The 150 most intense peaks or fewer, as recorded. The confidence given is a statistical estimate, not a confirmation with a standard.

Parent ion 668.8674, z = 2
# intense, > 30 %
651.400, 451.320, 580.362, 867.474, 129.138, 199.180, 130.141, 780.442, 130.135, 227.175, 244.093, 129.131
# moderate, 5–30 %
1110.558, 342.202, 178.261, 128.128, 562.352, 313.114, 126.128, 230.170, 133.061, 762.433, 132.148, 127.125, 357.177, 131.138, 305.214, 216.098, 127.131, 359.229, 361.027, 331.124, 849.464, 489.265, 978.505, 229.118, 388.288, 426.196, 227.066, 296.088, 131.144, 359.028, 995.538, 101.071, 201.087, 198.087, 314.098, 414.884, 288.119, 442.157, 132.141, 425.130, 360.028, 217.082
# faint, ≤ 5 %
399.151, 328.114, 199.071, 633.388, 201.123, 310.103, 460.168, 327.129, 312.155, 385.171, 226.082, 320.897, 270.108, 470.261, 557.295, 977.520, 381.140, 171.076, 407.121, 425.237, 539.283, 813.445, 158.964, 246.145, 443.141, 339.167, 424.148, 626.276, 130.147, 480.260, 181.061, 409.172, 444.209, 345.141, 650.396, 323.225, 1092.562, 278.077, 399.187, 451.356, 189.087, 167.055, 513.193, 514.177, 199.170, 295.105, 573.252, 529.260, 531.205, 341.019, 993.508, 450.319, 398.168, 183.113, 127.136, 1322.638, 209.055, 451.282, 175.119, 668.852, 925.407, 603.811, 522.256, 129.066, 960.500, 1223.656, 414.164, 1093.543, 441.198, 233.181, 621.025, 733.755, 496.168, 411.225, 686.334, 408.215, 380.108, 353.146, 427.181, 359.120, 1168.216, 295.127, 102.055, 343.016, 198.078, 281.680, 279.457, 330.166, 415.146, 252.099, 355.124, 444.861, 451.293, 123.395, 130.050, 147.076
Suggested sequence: ILDQSEAEK(+304.21)
Probability: 99%
Bond coverage: 7 of 8; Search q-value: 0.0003; Protein: Major vault protein (Mvp, Q9EQK5); Residues: 693-701; Observed mass: 1335.720 Da; Order not shown by the fragments: none
Ion assignments:
- y3, 651.400
- y1, 451.320
- y2, 580.362
- y5, 867.474
- tag reporter, 129.138
- a2, 199.180
- tag reporter, 130.141
- y4, 780.442
- tag reporter, 130.135
- b2, 227.175
- int DQ, 244.093
- tag reporter, 129.131
- y7, 1110.558
- b3, 342.202
- tag reporter, 128.128
- y2-H2O, 562.352
- int DQS-H2O, 313.114
- tag reporter, 126.128
- y4-H2O, 762.433
- tag reporter, 132.148
- tag reporter, 127.125
- int LDQ, 357.177
- tag reporter, 131.138
- whole tag, 305.214
- int QS, 216.098
- tag reporter, 127.131
- int DQS, 331.124
- y5-H2O, 849.464
- y6-H2O++, 489.265
- y6-NH3, 978.505
- int LD, 229.118
- tag reporter, 131.144
- y6, 995.538
- imm(Q), 101.071
- int EA, 201.087
- int QS-H2O, 198.087
- int SEA, 288.119
- tag reporter, 132.141
- int SE, 217.082
- int SE-H2O, 199.071
- y3-H2O, 633.388
- int LD-CO, 201.123
- int DQSE, 460.168
- int QSE-H2O, 327.129
- int SEA-H2O, 270.108
- b4, 470.261
- b5, 557.295
- y6-H2O, 977.520
- y5-H2O++, 425.237
- b5-H2O, 539.283
- tag reporter, 130.147
- int LDQS, 444.209
- int QSE, 345.141
- int SE-CO, 189.087
- tag reporter, 127.136
- y8-NH3++, 603.811
- y7-NH3, 1093.543
- b6, 686.334
- imm(E), 102.055

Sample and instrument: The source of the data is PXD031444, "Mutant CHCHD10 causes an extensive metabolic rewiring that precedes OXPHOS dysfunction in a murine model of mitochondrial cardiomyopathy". The biological material was derived from Mus musculus. Recorded for this sample: material: heart. Proteolysis: trypsin. Mass spectrometer Orbitrap Fusion Lumos, fragmentation HCD.